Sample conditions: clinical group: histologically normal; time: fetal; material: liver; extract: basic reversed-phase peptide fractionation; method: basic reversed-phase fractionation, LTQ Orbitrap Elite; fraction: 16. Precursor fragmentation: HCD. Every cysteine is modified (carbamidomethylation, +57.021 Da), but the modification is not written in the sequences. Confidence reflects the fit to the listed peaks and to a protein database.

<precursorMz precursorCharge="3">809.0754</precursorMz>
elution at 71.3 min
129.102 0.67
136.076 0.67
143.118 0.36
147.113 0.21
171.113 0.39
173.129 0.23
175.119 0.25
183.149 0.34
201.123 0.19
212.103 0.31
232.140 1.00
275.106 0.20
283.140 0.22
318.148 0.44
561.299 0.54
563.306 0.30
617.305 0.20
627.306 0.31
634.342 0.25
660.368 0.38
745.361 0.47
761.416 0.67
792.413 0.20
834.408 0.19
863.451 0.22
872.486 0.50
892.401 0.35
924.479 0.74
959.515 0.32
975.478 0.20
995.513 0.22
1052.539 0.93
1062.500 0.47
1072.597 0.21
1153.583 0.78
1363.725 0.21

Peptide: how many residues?
23 amino acid residues.

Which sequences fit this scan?
AVM[+15.9949]PPHIGDQPLTGAYTVTLDGR
How sure: 99%

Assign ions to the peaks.
136.08 immonium Y | 143.12 a2 | 171.11 b2 | 173.13 int(TV-28) | 175.12 y1 | 201.12 int(TV) | 232.14 y2 | 318.15 b3 | 561.30 y5 | 617.31 int(PPHIGD) | 660.37 y6 | 761.42 y7 | 924.48 y8 | 995.51 y9 | 1052.54 y10 | 1062.50 b10 | 1153.58 y11 | 1363.73 y13